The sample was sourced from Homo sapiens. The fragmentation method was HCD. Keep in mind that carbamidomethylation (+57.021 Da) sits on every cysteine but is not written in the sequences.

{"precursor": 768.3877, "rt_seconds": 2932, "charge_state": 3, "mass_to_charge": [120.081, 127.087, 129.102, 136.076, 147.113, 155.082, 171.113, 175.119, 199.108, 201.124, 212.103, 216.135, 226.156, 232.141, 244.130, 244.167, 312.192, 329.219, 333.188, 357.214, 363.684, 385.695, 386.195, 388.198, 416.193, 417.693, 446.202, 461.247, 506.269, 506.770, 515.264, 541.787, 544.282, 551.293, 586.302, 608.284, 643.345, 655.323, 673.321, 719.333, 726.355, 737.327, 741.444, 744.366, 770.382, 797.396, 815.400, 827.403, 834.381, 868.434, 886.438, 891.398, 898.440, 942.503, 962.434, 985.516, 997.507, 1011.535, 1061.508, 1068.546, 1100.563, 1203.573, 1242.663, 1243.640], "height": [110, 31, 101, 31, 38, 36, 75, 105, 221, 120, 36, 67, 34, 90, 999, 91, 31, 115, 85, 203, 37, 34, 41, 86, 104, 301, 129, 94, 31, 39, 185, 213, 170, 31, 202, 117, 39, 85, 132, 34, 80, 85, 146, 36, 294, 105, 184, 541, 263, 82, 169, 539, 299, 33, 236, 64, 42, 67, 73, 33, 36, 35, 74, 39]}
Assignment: SGVLPGGGFVASAAAVAGPEM(+15.99)QTGR (very strong, 99%)
Mods: oxidation on M21 | Formula: C98H159N29O33S | Calculated mass: 2302.1376 Da | Matched intensity: 70% | Source protein: EGF-containing fibulin-like extracellular matrix protein 1 (EFEMP1, Q12805) | Residues: 110-134 | Organism: Homo sapiens | Observed mass: 2302.141 Da | Order not fixed by the main ion series: S1-V3, P5-G7, G8-A11, S12-A13
Peak assignments: Imm-F (120.08) | int. PG-CO (127.09) | int. PG (155.08) | int. VA (171.11) | y1 (175.12) | int. PGG (212.10) | a3 (216.14) | y2 (232.14) | b3 (244.13) | a4 (329.22) | y3 (333.19) | b4 (357.21) | y7-CH4SO(2+) (385.70) | int. PGGGF (416.19) | y7(2+) (417.69) | y8(2+) (446.20) | y4 (461.25) | int. PGGGFV (515.26) | y5-CH4SO (544.28) | y5 (608.28) | y6 (737.33) | y7-CH4SO (770.38) | y8-CH4SO (827.40) | y7 (834.38) | y18(2+) (868.43) | y8 (891.40) | y9-CH4SO (898.44) | b11 (942.50) | y9 (962.43) | y10-CH4SO (997.51) | b12-H2O (1011.54) | y10 (1061.51) | y11-CH4SO (1068.55) | b13 (1100.56) | y12 (1203.57) | b15 (1242.66)